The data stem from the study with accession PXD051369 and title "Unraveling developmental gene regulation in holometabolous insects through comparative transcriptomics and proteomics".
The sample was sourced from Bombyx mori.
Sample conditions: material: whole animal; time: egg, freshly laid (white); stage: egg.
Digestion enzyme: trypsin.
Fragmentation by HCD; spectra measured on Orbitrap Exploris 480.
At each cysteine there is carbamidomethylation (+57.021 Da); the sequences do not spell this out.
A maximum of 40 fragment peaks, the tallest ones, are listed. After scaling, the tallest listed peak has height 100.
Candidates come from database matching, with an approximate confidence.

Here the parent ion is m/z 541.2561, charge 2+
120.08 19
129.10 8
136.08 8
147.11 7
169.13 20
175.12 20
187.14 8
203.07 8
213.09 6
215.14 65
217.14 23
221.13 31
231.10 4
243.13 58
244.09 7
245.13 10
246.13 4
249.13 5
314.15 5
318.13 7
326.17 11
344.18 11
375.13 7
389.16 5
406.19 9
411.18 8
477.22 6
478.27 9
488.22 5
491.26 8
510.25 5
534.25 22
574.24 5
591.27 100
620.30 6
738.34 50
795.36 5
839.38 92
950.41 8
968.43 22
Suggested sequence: IETFGGAACR, 99%
Modified residues: only the fixed ones
Formula: C45H72N14O15S
Precursor error: -4.2 ppm
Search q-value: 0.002
Protein: Egg-specific protein (693022, Q17219)
Protein positions: 397-406
Taxon: Bombyx mori
Precursor neutral mass: 1080.498 Da
Specificity: one end was not made by the enzyme
Residues whose order the peaks leave open: A8-C9
What each peak is: {"120.08": "imm(F)", "175.12": "y1", "213.09": "internal ET-H2O", "215.14": "a2", "221.13": "internal TF-CO", "231.10": "internal ET", "243.13": "b2", "249.13": "internal TF", "318.13": "y2-NH3", "326.17": "b3-H2O", "344.18": "b3", "389.16": "y3-NH3", "406.19": "y3", "477.22": "y4", "534.25": "y5", "574.24": "y6-NH3", "591.27": "y6", "738.34": "y7", "839.38": "y8", "950.41": "y9-H2O", "968.43": "y9"}